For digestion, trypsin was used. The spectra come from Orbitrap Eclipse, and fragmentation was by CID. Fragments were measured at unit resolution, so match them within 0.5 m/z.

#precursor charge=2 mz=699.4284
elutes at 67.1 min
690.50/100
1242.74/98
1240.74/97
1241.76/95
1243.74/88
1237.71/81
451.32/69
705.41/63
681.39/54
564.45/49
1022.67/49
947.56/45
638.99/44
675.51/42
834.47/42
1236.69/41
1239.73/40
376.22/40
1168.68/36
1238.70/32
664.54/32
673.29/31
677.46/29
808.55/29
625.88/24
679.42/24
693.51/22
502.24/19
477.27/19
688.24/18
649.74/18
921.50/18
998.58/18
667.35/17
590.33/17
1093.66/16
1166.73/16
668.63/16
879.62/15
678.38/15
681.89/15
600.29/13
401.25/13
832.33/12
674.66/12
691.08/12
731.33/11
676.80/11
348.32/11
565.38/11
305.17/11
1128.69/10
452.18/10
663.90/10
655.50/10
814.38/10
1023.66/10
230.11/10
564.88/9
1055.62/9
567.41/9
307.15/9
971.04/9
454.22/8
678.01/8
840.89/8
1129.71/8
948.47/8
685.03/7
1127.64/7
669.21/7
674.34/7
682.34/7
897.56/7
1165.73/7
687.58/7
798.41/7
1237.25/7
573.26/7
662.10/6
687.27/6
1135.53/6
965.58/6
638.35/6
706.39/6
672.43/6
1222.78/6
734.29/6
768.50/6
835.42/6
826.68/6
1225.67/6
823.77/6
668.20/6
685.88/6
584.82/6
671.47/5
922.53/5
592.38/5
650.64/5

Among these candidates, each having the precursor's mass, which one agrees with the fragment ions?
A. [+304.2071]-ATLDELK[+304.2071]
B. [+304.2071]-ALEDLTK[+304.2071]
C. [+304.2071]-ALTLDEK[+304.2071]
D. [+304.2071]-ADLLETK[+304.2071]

A, [+304.2071]-ATLDELK[+304.2071].

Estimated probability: 99%
Fragment ions: p-H2O^2 690.50; y1 451.32; b4 705.41; y2 564.45; y6 1022.67; b6 947.56; b5 834.47; b1 376.22; a4 677.46; y4 808.55; y3 693.51; b2 477.27; y5 921.50; b3 590.33; a1 348.32; y1+i 452.18; y6+i 1023.66; b6+i 948.47; b4+i 706.39; b5+i 835.42; y5+i 922.53